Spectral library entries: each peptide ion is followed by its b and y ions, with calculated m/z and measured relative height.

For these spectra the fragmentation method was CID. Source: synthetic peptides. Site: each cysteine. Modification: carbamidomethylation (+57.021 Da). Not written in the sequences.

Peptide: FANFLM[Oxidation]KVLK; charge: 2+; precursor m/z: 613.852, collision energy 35
504.799   100% <y8^2+>
1080.591   53% <b9>
747.480   49% <y6>
540.318   38% <y9^2+>
540.799   38% <b9^2+>
967.507   36% <b8>
894.548   32% <y7>
634.396   27% <y5>
1008.591   24% <y8>
333.156   20% <b3>
260.197   18% <y2>
487.360   13% <y4>
480.224   12% <b4>
219.113   12% <b2>
359.265   12% <y3>
868.439   10% <b7>
593.308   7% <b5>
740.344   7% <b6>
484.257   6% <b8^2+>
1079.628   4% <y9>
447.778   3% <y7^2+>
434.723   2% <b7^2+>
374.243   1% <y6^2+>

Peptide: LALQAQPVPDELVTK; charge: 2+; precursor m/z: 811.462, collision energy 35
997.556   100% <y9>
625.367   24% <b6>
801.435   20% <y7>
1196.652   15% <y11>
497.308   9% <b5>
719.401   8% <y13^2+>
1125.615   8% <y10>
426.271   4% <b4>
821.488   3% <b8>
1374.763   2% <b13>
662.859   2% <y12^2+>
900.504   2% <y8>
589.356   2% <y5>
1162.610   1% <b11>
1275.694   1% <b12>
1324.711   1% <y12>
722.420   1% <b7>
460.313   1% <y4>
298.213   1% <b3>
1475.810   1% <b14>
563.311   1% <y10^2+>
347.229   1% <y3>
1033.568   1% <b10>
248.160   1% <y2>
704.383   1% <y6>
598.830   1% <y11^2+>
499.282   1% <y9^2+>
401.221   1% <y7^2+>
918.541   1% <b9>
1437.795   1% <y13>
754.920   1% <y14^2+>

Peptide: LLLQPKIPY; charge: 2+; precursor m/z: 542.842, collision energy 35
617.366   100% <y5>
806.550   90% <b7>
279.134   75% <y2>
429.758   32% <y7^2+>
468.318   32% <b4>
227.175   28% <b2>
858.508   27% <y7>
745.424   21% <y6>
452.305   21% <b8^2+>
340.259   15% <b3>
392.218   4% <y3>
520.313   4% <y4>
693.466   4% <b6>
486.300   3% <y8^2+>
182.081   1% <y1>
373.216   1% <y6^2+>
565.371   1% <b5>
971.592   1% <y8>
903.603   1% <b8>
403.779   1% <b7^2+>
309.186   1% <y5^2+>
347.237   1% <b6^2+>

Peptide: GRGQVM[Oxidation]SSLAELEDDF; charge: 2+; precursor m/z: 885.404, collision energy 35
802.865   100% <b15^2+>
1132.542   35% <b11>
767.309   34% <y6>
1003.499   31% <b10>
745.351   27% <b14^2+>
1245.626   26% <b12>
932.462   24% <b9>
638.267   23% <y5>
838.346   17% <y7>
687.838   15% <b13^2+>
623.316   12% <b12^2+>
732.346   12% <b7>
645.314   12% <b6>
819.378   11% <b8>
498.278   8% <b5>
1374.668   7% <b13>
525.183   6% <y4>
1125.495   6% <y10>
1038.463   5% <y9>
951.431   4% <y8>
1272.530   4% <y11>
566.774   4% <b11^2+>
399.210   3% <b4>
396.140   3% <y3>
1371.598   3% <y12>
502.253   3% <b10^2+>
281.113   2% <y2>
410.193   1% <b8^2+>
1489.695   1% <b14>
1556.678   1% <y14>
271.151   1% <b3>
1499.657   1% <y13>
1604.722   1% <b15>